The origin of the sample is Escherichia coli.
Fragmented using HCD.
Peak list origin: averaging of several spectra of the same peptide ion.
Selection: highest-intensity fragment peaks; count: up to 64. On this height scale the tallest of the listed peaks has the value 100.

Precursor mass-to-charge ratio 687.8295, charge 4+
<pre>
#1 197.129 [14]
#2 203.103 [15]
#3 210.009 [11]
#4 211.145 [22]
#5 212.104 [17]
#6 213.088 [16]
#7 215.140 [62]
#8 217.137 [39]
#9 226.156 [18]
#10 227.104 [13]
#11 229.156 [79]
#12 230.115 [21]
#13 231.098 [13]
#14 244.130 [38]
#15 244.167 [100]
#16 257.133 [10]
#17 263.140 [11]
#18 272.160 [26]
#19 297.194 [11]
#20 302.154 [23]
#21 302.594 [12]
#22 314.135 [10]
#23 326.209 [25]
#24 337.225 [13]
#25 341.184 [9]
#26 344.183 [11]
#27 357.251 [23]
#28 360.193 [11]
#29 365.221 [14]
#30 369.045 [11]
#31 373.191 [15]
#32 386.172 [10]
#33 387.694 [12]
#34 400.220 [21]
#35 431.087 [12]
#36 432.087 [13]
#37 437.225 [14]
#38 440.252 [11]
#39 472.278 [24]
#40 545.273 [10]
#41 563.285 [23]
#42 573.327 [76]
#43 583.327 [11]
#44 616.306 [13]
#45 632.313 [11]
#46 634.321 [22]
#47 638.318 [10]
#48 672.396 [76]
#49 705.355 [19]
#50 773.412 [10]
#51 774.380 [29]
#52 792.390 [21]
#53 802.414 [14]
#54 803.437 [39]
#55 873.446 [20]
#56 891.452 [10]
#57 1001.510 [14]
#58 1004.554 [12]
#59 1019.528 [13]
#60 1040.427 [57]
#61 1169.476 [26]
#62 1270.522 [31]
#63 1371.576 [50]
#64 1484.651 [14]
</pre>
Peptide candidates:
* SALQYAASVAGLM(ox)ITTEC(cys)MVTDLPK, probability 0.95
* SALQYAASVAGLMITTEC(cys)M(ox)VTDLPK, probability 0.05
The fragments leave the site open.
Modified residues: oxidation on M13 and cysteinylation on C18 | Formula: C116H194N28O40S4 | Calculated mass: 2747.2890 Da | Organism: Escherichia coli | Stretches of unproven order: S1-L3, A10-G11, L12-C18, P24-K25
Interpreted peaks for the first candidate:
<pre>
#1 197.129 [14] [?]
#2 203.103 [15] [?]
#3 210.009 [11] [?]
#4 211.145 [22] [?]
#5 212.104 [17] [int. AAS-H2O]
#6 213.088 [16] [?]
#7 215.140 [62] [?]
#8 217.137 [39] [?]
#9 226.156 [18] [y2-H2O]
#10 227.104 [13] [?]
#11 229.156 [79] [?]
#12 230.115 [21] [int. AAS]
#13 231.098 [13] [?]
#14 244.130 [38] [?]
#15 244.167 [100] [y2]
#16 257.133 [10] [?]
#17 263.140 [11] [?]
#18 272.160 [26] [b3]
#19 297.194 [11] [?]
#20 302.154 [23] [?]
#21 302.594 [12] [?]
#22 314.135 [10] [?]
#23 326.209 [25] [?]
#24 337.225 [13] [?]
#25 341.184 [9] [?]
#26 344.183 [11] [?]
#27 357.251 [23] [y3]
#28 360.193 [11] [?]
#29 365.221 [14] [?]
#30 369.045 [11] [?]
#31 373.191 [15] [?]
#32 386.172 [10] [?]
#33 387.694 [12] [?]
#34 400.220 [21] [b4]
#35 431.087 [12] [?]
#36 432.087 [13] [?]
#37 437.225 [14] [?]
#38 440.252 [11] [?]
#39 472.278 [24] [y4]
#40 545.273 [10] [b5-H2O]
#41 563.285 [23] [b5]
#42 573.327 [76] [y5]
#43 583.327 [11] [?]
#44 616.306 [13] [b6-H2O]
#45 632.313 [11] [?]
#46 634.321 [22] [b6]
#47 638.318 [10] [?]
#48 672.396 [76] [y6]
#49 705.355 [19] [b7]
#50 773.412 [10] [?]
#51 774.380 [29] [b8-H2O]
#52 792.390 [21] [b8]
#53 802.414 [14] [?]
#54 803.437 [39] [y7]
#55 873.446 [20] [b9-H2O]
#56 891.452 [10] [b9]
#57 1001.510 [14] [b11-H2O]
#58 1004.554 [12] [?]
#59 1019.528 [13] [b11]
#60 1040.427 [57] [?]
#61 1169.476 [26] [?]
#62 1270.522 [31] [?]
#63 1371.576 [50] [?]
#64 1484.651 [14] [?]
</pre>